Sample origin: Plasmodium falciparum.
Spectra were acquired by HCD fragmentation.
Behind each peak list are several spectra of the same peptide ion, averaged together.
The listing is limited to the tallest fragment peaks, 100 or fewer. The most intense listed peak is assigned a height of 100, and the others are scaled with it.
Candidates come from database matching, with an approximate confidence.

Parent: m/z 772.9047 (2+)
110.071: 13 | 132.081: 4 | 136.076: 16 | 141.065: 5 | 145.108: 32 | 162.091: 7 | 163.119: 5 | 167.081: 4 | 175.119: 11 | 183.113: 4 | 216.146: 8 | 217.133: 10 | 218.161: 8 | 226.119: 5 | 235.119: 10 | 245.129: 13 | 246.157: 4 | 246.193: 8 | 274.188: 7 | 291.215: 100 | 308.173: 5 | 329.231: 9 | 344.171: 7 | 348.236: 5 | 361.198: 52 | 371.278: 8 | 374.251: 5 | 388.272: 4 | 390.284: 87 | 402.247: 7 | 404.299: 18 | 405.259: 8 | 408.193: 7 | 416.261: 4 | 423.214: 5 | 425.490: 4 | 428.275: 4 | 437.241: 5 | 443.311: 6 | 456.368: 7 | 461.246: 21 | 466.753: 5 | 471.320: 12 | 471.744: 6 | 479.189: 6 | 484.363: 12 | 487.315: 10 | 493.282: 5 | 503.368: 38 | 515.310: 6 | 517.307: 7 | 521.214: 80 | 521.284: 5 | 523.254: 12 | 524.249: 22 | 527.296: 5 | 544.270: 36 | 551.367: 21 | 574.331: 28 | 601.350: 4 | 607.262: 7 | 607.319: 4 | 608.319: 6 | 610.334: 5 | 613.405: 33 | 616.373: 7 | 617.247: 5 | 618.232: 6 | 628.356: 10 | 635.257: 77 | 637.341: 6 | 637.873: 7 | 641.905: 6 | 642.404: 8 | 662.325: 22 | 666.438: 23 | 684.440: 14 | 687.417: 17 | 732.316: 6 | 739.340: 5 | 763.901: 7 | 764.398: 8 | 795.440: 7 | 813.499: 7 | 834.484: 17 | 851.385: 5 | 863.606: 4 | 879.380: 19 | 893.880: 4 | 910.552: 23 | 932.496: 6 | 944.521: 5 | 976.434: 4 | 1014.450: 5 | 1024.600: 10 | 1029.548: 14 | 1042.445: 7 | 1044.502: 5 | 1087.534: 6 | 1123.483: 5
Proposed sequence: [iTRAQ4plex]-TC[Carbamidomethyl]DNPFYIVK[iTRAQ4plex] (confidence 99%)
Modified residues: an iTRAQ 4-plex tag on the N-terminus, carbamidomethylation on C2 and an iTRAQ 4-plex tag on K10 | Formula: C65[13C]6H109N15[15N]2O19S | Matched intensity: 47% | Cleavages seen: 8 of 9 | Order not shown by the fragments: C2-D3
Explained peaks: y1 291.215; y2 390.284; y3 503.368; y4 666.438; y5 813.499; y6 910.552; y7 1024.600; b1 246.157; b3 521.214; b4 635.257; b5 732.316; b6 879.380; b7 1042.445; y1-NH3 274.188; b4-H2O 617.247; b4-NH3 618.232; a1 218.161; a4 607.262; a6 851.385; a7 1014.450; p-H2O++ 763.901; p-NH3++ 764.398; int. PF-CO 217.133; int. PF 245.129; int. PFY 408.193; int. PFYI 521.284; imm. Y 136.076; whole tag 145.108